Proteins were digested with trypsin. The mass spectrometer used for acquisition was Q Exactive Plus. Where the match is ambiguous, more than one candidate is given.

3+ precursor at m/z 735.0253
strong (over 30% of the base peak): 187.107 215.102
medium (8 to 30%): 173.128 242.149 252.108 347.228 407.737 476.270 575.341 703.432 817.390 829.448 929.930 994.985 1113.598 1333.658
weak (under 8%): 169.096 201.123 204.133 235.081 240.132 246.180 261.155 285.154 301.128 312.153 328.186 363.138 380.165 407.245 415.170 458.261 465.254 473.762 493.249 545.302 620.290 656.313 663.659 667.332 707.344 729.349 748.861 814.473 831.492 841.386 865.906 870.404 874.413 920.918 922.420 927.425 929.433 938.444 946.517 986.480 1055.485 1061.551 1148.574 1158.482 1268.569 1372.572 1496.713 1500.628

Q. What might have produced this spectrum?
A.
- DVLQNHYGQSDDQKVETVK (prob. 0.99)

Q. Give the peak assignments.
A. 173.13 is internal TV-28; 187.11 is a2; 201.12 is internal TV; 215.10 is b2; 242.15 is internal LQ; 246.18 is y2; 252.11 is internal NH; 301.13 is internal HY; 328.19 is b3; 347.23 is y3; 380.17 is internal QNH; 407.25 is y7-18(2+); 407.74 is y7-17(2+); 415.17 is internal NHY; 458.26 is y4-18; 465.25 is y8-17(2+); 473.76 is y8(2+); 476.27 is y4; 493.25 is internal LQNH; 575.34 is y5; 663.66 is y17(3+); 667.33 is y12(2+); 703.43 is y6; 707.34 is b6; 729.35 is precursor-17(3+); 748.86 is y13(2+); 817.39 is y14(2+); 831.49 is y7; 865.91 is y15-17(2+); 870.40 is b7; 874.41 is y15(2+); 927.43 is b8; 929.43 is y16-18(2+); 929.93 is y16-17(2+); 938.44 is y16(2+); 946.52 is y8; 986.48 is y17-17(2+); 994.99 is y17(2+); 1055.49 is b9; 1061.55 is y9; 1148.57 is y10; 1333.66 is y12; 1372.57 is b12; 1496.71 is y13; 1500.63 is b13